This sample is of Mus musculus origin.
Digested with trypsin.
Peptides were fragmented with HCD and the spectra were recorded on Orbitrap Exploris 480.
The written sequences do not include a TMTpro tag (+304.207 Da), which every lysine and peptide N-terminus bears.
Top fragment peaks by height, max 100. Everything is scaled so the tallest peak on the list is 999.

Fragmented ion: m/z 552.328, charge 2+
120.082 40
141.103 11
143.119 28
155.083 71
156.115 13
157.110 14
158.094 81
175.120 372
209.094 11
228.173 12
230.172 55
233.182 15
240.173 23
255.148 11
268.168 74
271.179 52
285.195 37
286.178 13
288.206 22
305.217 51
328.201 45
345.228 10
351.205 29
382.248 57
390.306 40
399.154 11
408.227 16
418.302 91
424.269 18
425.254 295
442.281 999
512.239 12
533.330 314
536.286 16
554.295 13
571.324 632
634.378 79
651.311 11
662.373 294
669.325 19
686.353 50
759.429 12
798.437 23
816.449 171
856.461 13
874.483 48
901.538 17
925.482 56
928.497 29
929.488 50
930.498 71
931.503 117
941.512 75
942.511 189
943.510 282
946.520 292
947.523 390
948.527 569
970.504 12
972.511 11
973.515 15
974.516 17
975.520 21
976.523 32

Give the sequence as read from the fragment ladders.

Precursor at m/z 552.328 and 2+, hence neutral mass 1102.641 Da.

Beginning at water plus a proton (19.018), read the y ions from the C-terminus:
y1 175.120: +156.102 = R
y2 288.206: +113.086 = L/I
y3 345.228: +57.022 = G
y4 442.281: +97.053 = P
y5 571.324: +129.043 = E
y6 686.353: +115.029 = D
Beyond the last y ion, up to the whole peptide (MH+): 417.30 = L/I with the terminal +304.21

b series, read from the N-terminus, beginning at a proton (1.007):
b1 418.302: +417.295 = L/I with the terminal +304.21
b2 533.330: +115.028 = D
b3 662.373: +129.043 = E
b4 759.429: +97.056 = P
b5 816.449: +57.020 = G
Step from the final b ion to the whole peptide (MH+ - H2O): 269.19 = a gap that fits L/I + R (order open)

The spectrum is assigned to IDEPGLR, calculated mass 1102.631 Da. Telling L from I takes more than these masses.

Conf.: confident
Ions assigned:
155.083,internal-PG
157.110,y1-H2O
158.094,y1-NH3
175.120,y1
268.168,internal-PGL
271.179,y2-NH3
288.206,y2
305.217,tag ion
328.201,y3-NH3
345.228,y3
390.306,a1
399.154,internal-DEPG
418.302,b1
424.269,y4-H2O
425.254,y4-NH3
442.281,y4
533.330,b2
554.295,y5-NH3
571.324,y5
634.378,a3
662.373,b3
669.325,y6-NH3
686.353,y6
759.429,b4
798.437,b5-H2O
816.449,b5